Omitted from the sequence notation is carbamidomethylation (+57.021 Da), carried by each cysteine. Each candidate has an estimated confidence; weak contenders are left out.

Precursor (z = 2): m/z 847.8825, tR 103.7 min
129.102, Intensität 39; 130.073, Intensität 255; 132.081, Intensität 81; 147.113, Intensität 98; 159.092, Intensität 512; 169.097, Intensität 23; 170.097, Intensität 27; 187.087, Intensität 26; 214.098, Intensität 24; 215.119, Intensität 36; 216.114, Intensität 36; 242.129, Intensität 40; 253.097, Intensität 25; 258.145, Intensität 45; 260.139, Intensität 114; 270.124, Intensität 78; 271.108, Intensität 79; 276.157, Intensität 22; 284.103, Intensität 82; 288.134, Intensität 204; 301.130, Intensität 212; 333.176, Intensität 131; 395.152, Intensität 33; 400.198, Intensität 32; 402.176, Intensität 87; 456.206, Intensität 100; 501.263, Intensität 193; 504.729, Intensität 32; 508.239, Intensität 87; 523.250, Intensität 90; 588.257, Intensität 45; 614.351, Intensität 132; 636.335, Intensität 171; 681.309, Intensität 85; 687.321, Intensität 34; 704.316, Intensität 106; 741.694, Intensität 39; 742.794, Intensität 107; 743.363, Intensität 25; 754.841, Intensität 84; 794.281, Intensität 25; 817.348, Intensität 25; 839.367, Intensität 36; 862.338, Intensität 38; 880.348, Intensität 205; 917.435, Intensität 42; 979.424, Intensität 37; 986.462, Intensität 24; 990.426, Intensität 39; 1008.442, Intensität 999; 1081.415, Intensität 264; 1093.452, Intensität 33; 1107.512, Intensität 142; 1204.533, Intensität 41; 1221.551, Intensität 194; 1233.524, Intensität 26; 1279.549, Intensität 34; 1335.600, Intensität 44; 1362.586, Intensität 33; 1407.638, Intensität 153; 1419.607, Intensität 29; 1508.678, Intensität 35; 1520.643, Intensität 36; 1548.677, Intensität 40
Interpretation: WTWNVPCDLPAGEK with a sodium ion in place of a proton (+21.982 Da) (unlocalised), probability 90%
Assigned peaks:
ion	m/z
y9	1008.442
imm. W	159.092
b8	1081.415
WN internal	301.130
b2	288.134
y11	1221.551
y5	501.263
y12	1407.638
y10	1107.512
y6	614.351
y3	333.176
a2	260.139
y12²⁺	704.316
y1	147.113
TWN internal	402.176
y13²⁺	754.841
b2-H2O	270.124
b4	588.257
y2-H2O	258.145
y11-NH3	1204.533
y1-H2O	129.102
y9-H2O	990.426
p-NH3²⁺	839.367
y13	1508.678
b5	687.321
b11	1362.586
WNV internal	400.198
y9²⁺	504.729
b12	1419.607
PA internal	169.097
y2	276.157

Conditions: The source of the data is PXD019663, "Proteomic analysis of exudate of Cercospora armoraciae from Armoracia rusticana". Material from Cercospora armoraciae was analysed. Recorded for this sample: material: hyphal exudate droplets; medium: potato dextrose agar; time: 20 days growth. Proteins were proteolysed with trypsin. Mass spectrometer used: Orbitrap Fusion Lumos.